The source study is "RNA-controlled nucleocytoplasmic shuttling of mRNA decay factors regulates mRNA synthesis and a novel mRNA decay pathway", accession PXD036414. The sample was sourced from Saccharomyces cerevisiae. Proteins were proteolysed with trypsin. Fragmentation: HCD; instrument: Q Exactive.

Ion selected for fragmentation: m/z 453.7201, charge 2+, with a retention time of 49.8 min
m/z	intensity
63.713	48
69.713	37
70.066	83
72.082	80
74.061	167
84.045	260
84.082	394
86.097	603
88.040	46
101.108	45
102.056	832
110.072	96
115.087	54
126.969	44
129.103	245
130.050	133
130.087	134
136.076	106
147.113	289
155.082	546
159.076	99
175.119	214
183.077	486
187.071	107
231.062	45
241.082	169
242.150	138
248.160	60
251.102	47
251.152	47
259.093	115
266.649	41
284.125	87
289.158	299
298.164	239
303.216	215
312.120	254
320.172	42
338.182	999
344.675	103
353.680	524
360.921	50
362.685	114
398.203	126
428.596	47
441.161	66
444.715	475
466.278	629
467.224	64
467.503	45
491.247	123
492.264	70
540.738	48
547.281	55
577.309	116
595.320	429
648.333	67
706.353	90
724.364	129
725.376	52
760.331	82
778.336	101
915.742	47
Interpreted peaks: y1 +K at 147.113 | y2 +R at 303.216 | y3 +Y at 466.278 | y4 +E at 595.320 | y4++ at 298.164 | y5 +E at 724.364 | y5++ at 362.685 | y6++ +A at 398.203 | b2 +(-17.03)-QA at 183.077 | b3 +E at 312.120 | b4 +E at 441.161 | b6 +YR at 760.331 | y1-H2O at 129.103 | y1-NH3 at 130.087 | y4-H2O at 577.309 | y4-H2O++ at 289.158 | y5-H2O at 706.353 | y5-H2O++ at 353.680 | a1 at 84.045 | a2 at 155.082 | a3 at 284.125 | parent-H2O++ at 444.715 | int. EE-H2O at 241.082 | int. EE at 259.093 | int. YR at 320.172 | imm. K-NH3 at 84.082 | imm. K at 101.108 | imm. E at 102.056 | imm. Y at 136.076
Peptide: (-17.03)-QAEEYRK, probability 99%
Mods: cyclisation to pyroglutamate on the N-terminus
Elemental formula: C39H59N11O14
Theoretical neutral mass: 905.4243 Da
Precursor mass error: +1.5 ppm
Bonds covered: 6 of 6
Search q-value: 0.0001
Organism: Saccharomyces cerevisiae
Observed mass: 905.426 Da
Stretches of unproven order: none